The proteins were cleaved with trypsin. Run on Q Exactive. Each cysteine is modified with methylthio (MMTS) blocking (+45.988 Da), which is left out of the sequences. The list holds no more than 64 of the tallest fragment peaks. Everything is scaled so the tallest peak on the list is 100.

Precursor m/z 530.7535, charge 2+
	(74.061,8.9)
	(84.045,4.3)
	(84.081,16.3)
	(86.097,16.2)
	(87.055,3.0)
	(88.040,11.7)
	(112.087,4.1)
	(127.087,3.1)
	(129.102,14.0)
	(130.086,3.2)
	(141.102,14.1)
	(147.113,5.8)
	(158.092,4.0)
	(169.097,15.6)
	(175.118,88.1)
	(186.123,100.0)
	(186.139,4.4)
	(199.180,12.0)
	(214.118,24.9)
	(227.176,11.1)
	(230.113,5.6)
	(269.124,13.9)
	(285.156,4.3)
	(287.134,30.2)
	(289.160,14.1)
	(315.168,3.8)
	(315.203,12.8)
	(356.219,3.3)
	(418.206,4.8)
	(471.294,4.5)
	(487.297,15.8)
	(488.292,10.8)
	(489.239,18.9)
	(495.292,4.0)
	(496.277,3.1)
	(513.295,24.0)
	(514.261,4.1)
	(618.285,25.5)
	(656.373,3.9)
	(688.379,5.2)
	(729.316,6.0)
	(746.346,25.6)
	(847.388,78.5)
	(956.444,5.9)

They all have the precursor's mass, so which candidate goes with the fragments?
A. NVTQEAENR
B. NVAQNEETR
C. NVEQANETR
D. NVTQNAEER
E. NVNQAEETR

A

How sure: firm
Ions assigned:
Imm-T	74.06
Imm-E-H2O	84.05
a1	87.06
Imm-R-NH3	112.09
y1-NH3	158.09
y1	175.12
a2	186.12
b2	214.12
internal-TQ	230.11
y2	289.16
b3	315.17
y3	418.21
y4	489.24
y5	618.29
y6-NH3	729.32
y6	746.35
y7	847.39